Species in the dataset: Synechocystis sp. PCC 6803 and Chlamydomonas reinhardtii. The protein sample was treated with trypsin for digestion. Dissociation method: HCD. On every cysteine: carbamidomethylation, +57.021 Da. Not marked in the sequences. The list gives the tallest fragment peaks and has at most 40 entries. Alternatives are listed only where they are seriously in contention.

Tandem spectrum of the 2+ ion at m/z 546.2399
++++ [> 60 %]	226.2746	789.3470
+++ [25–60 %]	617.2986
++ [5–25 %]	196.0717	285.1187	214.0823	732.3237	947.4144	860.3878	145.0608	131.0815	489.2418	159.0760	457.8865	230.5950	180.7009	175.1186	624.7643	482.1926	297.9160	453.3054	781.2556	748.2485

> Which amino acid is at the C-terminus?
R = arginine.

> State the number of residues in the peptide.
Number of residues: 13.

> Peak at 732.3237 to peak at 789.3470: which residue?
Gap of 57.0233 observed, consistent with residue mass 57.0215 for glycine (G).

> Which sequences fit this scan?
* GSSAGDAGGAADR: 99%

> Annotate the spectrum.
int SA-CO 131.08; b2 145.06; int SA 159.08; y1 175.12; b3-H2O 214.08; b4-H2O 285.12; y5 489.24; y7 617.30; y8 732.32; y9 789.35; y10 860.39; y11 947.41

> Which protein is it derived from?
Uncharacterized protein (CHLRE_06g269950v5, A8HW56, Chlamydomonas reinhardtii), residues 594 to 606.

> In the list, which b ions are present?
b2.

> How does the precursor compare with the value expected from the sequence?
The theoretical value, m/z 546.2392, yields a relative error of +1.2 ppm.